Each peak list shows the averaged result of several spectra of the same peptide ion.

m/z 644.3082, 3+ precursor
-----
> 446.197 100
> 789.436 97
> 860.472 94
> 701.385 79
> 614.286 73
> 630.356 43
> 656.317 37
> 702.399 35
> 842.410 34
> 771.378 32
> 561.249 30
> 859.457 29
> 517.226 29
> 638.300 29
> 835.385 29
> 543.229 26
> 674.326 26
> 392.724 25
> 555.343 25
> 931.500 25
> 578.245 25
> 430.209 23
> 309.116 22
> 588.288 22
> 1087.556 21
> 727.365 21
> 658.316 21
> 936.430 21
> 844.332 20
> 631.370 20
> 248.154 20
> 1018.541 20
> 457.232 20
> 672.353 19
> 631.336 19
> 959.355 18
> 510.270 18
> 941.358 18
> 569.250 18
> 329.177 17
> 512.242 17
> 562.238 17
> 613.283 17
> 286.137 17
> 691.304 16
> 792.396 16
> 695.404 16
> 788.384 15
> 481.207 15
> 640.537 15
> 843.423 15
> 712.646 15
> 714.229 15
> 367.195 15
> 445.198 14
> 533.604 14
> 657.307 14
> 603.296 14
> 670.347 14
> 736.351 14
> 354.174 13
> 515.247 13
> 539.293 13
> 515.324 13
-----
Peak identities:
* 515.32 = y4
* 630.36 = y5
* 631.37 = y5 M+1
* 638.30 = precursor-H2O³⁺
* 701.39 = y6
* 702.40 = y6 M+1
* 714.23 = b7-NH3
* 844.33 = b8
* 859.46 = y8
* 941.36 = b9-H2O
* 959.36 = b9
* 1087.56 = y10
Peptide: NDADNSNLDLSAADLINR
Confidence: fairly high
Other contenders: n/a
Molecular formula: C77H127N25O33
Theoretical neutral mass: 1929.9028 Da
Explained intensity: 21%
Cleavages seen: 6 of 17
Order not shown by the fragments: N1-L8, S11-A12, L15-R18

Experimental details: The origin of the sample is Zea mays. The technique used to fragment the peptides was CID.